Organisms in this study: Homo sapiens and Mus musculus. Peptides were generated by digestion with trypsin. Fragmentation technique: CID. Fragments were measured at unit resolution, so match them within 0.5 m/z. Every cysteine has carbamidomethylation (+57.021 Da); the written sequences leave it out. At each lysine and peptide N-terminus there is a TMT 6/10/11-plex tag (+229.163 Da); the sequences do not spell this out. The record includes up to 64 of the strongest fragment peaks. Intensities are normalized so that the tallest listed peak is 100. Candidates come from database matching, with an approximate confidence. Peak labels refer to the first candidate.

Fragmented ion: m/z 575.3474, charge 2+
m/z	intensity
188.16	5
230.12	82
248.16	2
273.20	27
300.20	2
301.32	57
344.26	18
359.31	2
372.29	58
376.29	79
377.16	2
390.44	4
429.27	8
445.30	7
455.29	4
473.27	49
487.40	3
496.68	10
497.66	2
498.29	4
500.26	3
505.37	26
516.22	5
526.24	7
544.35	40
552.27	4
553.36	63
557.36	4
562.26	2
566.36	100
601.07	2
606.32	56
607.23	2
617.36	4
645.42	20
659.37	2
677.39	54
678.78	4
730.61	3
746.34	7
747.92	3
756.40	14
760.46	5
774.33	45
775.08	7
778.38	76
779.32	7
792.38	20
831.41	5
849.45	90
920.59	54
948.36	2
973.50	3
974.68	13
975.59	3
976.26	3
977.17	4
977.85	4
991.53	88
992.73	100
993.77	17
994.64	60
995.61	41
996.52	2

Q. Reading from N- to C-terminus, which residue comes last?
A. Lysine (K).

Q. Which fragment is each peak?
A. 376.29 [y1 +K]; 505.37 [y2 +E]; 606.32 [y3 +T]; 677.39 [y4 +A]; 778.38 [y5 +T]; 849.45 [y6 +A]; 301.32 [b1 +A]; 372.29 [b2 +A]; 473.27 [b3 +T]; 544.35 [b4 +A]; 645.42 [b5 +T]; 774.33 [b6 +E]; 359.31 [y1-NH3]; 487.40 [y2-H2O]; 659.37 [y4-H2O]; 760.46 [y5-H2O]; 831.41 [y6-H2O]; 455.29 [b3-H2O]; 526.24 [b4-H2O]; 756.40 [b6-H2O]; 273.20 [a1]; 344.26 [a2]; 445.30 [a3]; 617.36 [a5]; 566.36 [parent-H2O²⁺]; 377.16 [y1+i]; 607.23 [y3+i]; 779.32 [y5+i]

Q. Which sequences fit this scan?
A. AATATEK [very strong]

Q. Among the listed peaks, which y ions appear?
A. y1, y2, y3, y4, y5 and y6.

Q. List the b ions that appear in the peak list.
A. b1, b2, b3, b4, b5 and b6.